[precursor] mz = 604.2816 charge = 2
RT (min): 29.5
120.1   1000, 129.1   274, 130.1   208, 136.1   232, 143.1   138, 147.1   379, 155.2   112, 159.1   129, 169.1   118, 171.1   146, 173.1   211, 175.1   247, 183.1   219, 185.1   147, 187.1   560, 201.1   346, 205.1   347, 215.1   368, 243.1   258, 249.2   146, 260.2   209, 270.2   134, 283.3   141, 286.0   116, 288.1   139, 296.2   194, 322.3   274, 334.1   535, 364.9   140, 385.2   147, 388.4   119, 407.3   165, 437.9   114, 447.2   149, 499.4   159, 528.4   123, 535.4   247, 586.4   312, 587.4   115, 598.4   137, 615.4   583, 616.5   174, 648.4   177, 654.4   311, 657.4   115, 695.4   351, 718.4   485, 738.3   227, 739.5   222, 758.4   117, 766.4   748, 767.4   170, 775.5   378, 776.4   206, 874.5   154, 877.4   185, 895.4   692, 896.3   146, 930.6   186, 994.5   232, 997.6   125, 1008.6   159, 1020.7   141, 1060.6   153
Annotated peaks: 147.1: y1 | 447.2: y3 | 615.4: y5 | 775.5: y6 | 388.4: y6^2+ | 874.5: y7 | 437.9: y7^2+ | 1060.6: y9 | 205.1: b2 | 334.1: b3 | 129.1: y1-H2O | 187.1: b2-H2O | 159.1: imm(W) | 616.5: y5 isotope | 776.4: y6 isotope
ID: FGEVC[Carbamidomethyl]PANWK (confidence 99%)
Modifications: carbamidomethylation on C5
Elemental formula: C55H78N14O15S
Theoretical neutral mass: 1206.5492 Da
Share of listed intensity explained: 27%
Backbone bonds with an ion: 7 of 9
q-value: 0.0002
Measured neutral mass: 1206.549 Da
Order taken from the database: P6-A7, N8-W9

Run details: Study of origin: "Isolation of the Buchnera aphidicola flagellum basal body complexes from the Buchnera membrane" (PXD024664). The sample originates from Buchnera aphidicola str. APS (Acyrthosiphon pisum). Tests a procedure to isolate flagellum basal body complexes from the membrane of the aphid endosymbiont Buchnera aphidicola. Samples were taken at five successive purification steps (lysate, pH 10, first spin, third spin, final pellet) and analysed by proteomics to follow the enrichment of flagellum-related proteins. The sample: strain: APS (symbiont of Acyrthosiphon pisum); material: Buchnera cells isolated from pea aphids; host: Acyrthosiphon pisum line LSR1, 4th instar. Enzyme used for proteolysis: trypsin. Analysis was carried out on Orbitrap Fusion. Expect fragment mass errors of up to 0.5 m/z.